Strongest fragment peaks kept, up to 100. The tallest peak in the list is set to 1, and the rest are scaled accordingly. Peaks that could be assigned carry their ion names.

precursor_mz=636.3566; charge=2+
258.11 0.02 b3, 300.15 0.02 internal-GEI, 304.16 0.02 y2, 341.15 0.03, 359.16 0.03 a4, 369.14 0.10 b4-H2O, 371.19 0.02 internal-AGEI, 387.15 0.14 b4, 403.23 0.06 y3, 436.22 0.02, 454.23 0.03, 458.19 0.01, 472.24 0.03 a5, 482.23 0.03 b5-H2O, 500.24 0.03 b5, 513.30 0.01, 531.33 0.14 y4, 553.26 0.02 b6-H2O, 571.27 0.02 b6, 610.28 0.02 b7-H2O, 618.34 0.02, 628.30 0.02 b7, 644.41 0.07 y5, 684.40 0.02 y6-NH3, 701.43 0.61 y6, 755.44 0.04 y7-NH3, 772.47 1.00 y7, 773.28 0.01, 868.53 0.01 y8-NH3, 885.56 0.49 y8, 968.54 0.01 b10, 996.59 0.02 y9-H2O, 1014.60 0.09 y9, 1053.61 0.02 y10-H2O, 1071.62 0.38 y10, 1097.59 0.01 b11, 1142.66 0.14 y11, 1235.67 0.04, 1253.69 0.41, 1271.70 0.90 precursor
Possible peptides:
1) EAGEIAGLKVER (99%)
Theoretical neutral mass: 1270.6881 Da | Precursor error: +8.3 ppm | Backbone bonds with an ion: 11 of 11 | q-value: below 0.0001 | Source protein: Chaperone protein DnaK (dnaK, A0A3M7LBM4) | Taxon: Chryseobacterium nematophagum | Observed mass: 1270.699 Da | Residues whose order the peaks leave open: none

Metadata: Biological source: Chryseobacterium nematophagum. Protease used: trypsin. Acquisition was done on timsTOF HT.